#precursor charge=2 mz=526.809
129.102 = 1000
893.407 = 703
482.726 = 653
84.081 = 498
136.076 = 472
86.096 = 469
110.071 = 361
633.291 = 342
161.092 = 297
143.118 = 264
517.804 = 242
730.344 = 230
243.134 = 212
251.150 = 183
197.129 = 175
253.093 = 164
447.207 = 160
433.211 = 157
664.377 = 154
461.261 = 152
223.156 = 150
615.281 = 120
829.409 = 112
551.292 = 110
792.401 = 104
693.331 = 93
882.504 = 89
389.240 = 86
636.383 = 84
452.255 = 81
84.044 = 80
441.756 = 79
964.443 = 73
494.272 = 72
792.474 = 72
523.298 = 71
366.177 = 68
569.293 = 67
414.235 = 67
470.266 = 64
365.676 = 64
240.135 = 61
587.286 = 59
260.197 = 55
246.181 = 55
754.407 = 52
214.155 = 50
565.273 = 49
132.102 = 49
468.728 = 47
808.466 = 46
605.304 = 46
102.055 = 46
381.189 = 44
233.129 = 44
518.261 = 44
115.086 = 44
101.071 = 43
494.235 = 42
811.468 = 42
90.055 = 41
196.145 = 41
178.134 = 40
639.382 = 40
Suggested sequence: GLKDHIKEI - 75%; alternatively GLKDHLKEI - 25%
These differ only by I and L, which have the same mass.
Observed mass: 1051.603 Da
Assigned peaks for the leading candidate:
129.102 = 1000 (unassigned)
893.407 = 703 (unassigned)
482.726 = 653 (unassigned)
84.081 = 498 (immonium K-NH3)
136.076 = 472 (unassigned)
86.096 = 469 (immonium L/I)
110.071 = 361 (immonium H)
633.291 = 342 (unassigned)
161.092 = 297 (unassigned)
143.118 = 264 (a2)
517.804 = 242 (parent-H2O²⁺)
730.344 = 230 (unassigned)
243.134 = 212 (y2-H2O)
251.150 = 183 (unassigned)
197.129 = 175 (unassigned)
253.093 = 164 (unassigned)
447.207 = 160 (unassigned)
433.211 = 157 (unassigned)
664.377 = 154 (b6)
461.261 = 152 (b8²⁺)
223.156 = 150 (unassigned)
615.281 = 120 (unassigned)
829.409 = 112 (unassigned)
551.292 = 110 (b5)
792.401 = 104 (unassigned)
693.331 = 93 (unassigned)
882.504 = 89 (y7)
389.240 = 86 (y3)
636.383 = 84 (a6)
452.255 = 81 (b8-H2O²⁺)
84.044 = 80 (immonium E-H2O)
441.756 = 79 (y7²⁺)
964.443 = 73 (unassigned)
494.272 = 72 (LKDH internal)
792.474 = 72 (b7)
523.298 = 71 (a5)
366.177 = 68 (DHI internal)
569.293 = 67 (unassigned)
414.235 = 67 (b4)
470.266 = 64 (unassigned)
365.676 = 64 (unassigned)
240.135 = 61 (unassigned)
587.286 = 59 (unassigned)
260.197 = 55 (unassigned)
246.181 = 55 (unassigned)
754.407 = 52 (y6)
214.155 = 50 (unassigned)
565.273 = 49 (unassigned)
132.102 = 49 (y1)
468.728 = 47 (unassigned)
808.466 = 46 (unassigned)
605.304 = 46 (unassigned)
102.055 = 46 (immonium E)
381.189 = 44 (KDH internal)
233.129 = 44 (unassigned)
518.261 = 44 (unassigned)
115.086 = 44 (unassigned)
101.071 = 43 (unassigned)
494.235 = 42 (unassigned)
811.468 = 42 (unassigned)
90.055 = 41 (unassigned)
196.145 = 41 (unassigned)
178.134 = 40 (unassigned)
639.382 = 40 (y5)

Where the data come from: Sample species: Homo sapiens. Sample conditions: run type: fraction series; strain: SK-N-MC expressing HLA-A*02:01; material: cells; health: Ewing sarcoma; treatment: interferon gamma; dose: 100 IU/mL; time: 24 h; extract: HLA class I peptides (bb7.2 immunoprecipitation); fraction: 5. Sample preparation did not include digestion with a protease. The measurements used Orbitrap Fusion as the mass spectrometer and HCD for fragmentation.